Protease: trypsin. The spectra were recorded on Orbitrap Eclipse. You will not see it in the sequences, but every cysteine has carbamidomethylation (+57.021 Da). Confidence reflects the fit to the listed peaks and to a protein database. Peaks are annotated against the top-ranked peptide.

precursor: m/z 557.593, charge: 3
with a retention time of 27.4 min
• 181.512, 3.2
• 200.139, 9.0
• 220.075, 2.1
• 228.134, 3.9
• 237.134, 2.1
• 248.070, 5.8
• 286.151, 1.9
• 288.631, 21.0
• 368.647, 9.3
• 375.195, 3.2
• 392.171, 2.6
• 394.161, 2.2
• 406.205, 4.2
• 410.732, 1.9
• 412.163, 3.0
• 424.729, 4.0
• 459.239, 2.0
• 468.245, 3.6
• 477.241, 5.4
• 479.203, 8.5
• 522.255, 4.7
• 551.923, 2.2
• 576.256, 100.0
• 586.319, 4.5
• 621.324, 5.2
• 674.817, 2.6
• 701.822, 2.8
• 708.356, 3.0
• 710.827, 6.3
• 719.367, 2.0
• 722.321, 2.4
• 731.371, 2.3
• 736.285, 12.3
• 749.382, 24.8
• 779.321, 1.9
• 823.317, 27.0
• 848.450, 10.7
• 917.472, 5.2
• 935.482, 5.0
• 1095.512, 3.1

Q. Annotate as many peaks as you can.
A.
576.256: y_5
823.317: y_7
749.382: b_6
288.631: y_5++
736.285: y_6
848.450: b_7
368.647: y_6++
200.139: a_2
479.203: y_4
248.070: internal SC
917.472: b_8-H2O
935.482: b_8
522.255: internal KTEY
586.319: b_5
424.729: b_7++
228.134: b_2
468.245: b_8++
375.195: b_6++
1095.512: b_9
412.163: y_7++
392.171: y_3
722.321: y_12++
731.371: b_6-H2O
394.161: internal TEY
220.075: internal SC-CO
459.239: b_8-H2O++

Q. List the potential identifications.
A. NIKTEYVSCPSCGR
Match confidence: 0.99
Other contenders: n/a

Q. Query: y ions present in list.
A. y3, y4, y5, y6, y7 and y12.

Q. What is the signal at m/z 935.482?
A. At m/z 935.482 the ion is b_8, which denotes the first 8 residues (NIKTEYVS), charge 1+.

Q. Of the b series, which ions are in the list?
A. b2, b5, b6, b7, b8 and b9.